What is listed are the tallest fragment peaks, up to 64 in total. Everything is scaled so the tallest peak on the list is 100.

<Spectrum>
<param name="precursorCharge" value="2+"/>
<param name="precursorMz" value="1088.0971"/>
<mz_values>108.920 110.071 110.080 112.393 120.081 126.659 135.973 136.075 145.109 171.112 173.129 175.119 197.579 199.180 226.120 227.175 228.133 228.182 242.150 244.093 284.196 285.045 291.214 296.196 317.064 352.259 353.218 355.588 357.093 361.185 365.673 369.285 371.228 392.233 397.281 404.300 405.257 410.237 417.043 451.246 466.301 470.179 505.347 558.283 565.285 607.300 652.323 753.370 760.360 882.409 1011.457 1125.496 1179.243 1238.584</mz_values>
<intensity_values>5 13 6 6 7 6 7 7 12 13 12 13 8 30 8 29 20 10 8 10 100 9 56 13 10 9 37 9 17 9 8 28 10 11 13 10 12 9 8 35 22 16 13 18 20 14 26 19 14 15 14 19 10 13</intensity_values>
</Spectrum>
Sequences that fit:
1. ILGLLSLQVLNEETSNC[Carbamidomethyl]K[iTRAQ4plex]	99%
Calculated mass: 2174.1739 Da | Precursor error: +2.7 ppm | Protein: Epididymal protein 13 (Eddm13, E9Q7F5) | Position in protein: 83-100 | Species: Mus musculus
Matched peaks: 145.11 [tag ion], 171.11 [internal LG], 199.18 [a2], 227.18 [b2], 228.13 [internal QV], 242.15 [internal LQ], 244.09 [internal NE], 284.20 [b3], 291.21 [y1], 369.29 [a4], 371.23 [internal GLLS], 397.28 [b4], 451.25 [y2], 565.29 [y3], 652.32 [y4], 753.37 [y5], 882.41 [y6], 1011.46 [y7], 1125.50 [y8], 1238.58 [y9]

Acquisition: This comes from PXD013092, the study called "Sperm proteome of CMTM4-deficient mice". Source organism: Mus musculus. Sample conditions: material: sperm; itraq mix: Cmtm4 knockout and wild type. Digestion was done with trypsin. Data were collected on Q Exactive.